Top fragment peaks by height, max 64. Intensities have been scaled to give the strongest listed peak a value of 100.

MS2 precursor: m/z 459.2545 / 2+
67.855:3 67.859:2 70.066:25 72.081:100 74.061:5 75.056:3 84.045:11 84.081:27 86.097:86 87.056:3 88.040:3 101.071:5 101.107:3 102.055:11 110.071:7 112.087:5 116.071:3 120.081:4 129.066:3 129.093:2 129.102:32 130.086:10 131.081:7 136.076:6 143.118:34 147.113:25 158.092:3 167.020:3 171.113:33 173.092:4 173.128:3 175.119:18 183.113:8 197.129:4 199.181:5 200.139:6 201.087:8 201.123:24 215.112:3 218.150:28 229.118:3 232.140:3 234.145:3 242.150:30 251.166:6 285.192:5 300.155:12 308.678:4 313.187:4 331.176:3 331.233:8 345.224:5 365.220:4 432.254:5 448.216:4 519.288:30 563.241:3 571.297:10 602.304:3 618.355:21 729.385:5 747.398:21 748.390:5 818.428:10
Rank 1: VAEVSSLGR
Estimated probability: 0.99
Lower-ranked matches: nothing close
Explained intensity: 60% | Backbone bonds with an ion: 8 of 8 | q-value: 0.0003 | Order taken from the database: none
Annotation:
- Imm-V, 72.081
- Imm-E-H2O, 84.045
- Imm-L/I, 86.097
- Imm-E, 102.055
- Imm-R-NH3, 112.087
- a2, 143.118
- y1-NH3, 158.092
- b2, 171.113
- internal-AE-CO, 173.092
- internal-SL-CO, 173.128
- y1, 175.119
- internal-SL-H2O, 183.113
- internal-AE, 201.087
- internal-SL, 201.123
- y2-NH3, 215.112
- internal-EV, 229.118
- y2, 232.140
- b3, 300.155
- y3, 345.224
- y4, 432.254
- y5, 519.288
- y6, 618.355
- y7-H2O, 729.385
- y7, 747.398
- y8, 818.428

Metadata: The sample was digested using trypsin. MS instrument: Q Exactive | fragmentation: HCD.